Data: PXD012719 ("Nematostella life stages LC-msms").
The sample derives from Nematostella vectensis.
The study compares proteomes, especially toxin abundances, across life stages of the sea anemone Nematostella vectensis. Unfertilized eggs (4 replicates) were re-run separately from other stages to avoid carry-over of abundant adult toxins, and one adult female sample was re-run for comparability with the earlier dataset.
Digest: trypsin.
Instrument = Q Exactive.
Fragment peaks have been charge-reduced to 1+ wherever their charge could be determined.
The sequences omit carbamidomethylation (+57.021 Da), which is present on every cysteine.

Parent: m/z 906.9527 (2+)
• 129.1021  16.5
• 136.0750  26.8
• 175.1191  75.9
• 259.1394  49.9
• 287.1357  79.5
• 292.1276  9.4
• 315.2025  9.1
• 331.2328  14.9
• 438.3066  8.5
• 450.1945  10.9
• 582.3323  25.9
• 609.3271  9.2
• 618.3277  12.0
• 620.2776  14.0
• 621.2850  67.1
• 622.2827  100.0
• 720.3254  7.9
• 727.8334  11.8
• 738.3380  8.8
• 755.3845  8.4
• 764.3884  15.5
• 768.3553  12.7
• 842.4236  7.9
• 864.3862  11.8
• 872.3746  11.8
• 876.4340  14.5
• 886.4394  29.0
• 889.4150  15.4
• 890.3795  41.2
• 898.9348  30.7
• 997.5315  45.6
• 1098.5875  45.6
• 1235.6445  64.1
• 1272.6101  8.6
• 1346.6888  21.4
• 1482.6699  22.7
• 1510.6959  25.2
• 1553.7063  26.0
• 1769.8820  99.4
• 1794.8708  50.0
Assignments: y(3) +AIK (331.2328), y(6) +GGH (582.3323), y(11) (997.5315), y(12) +T (1098.5875), y(13) +H (1235.6445), y(13)^2 (618.3277), b(3) +(carb)-SGV (287.1357), b(4) +Y (450.1945), b(15) (1482.6699), b(16) +A (1553.7063), y(1)-H2O (129.1021), y(13)-H2O^2 (609.3271), y(14)-NH3 (1346.6888), b(16)-H2O^2 (768.3553), a(3) (259.1394), int(YQ) (292.1276), imm. Y (136.0750)
Ranking:
- (carb)-SGVYQHTSGSALGGHAIK, doubtful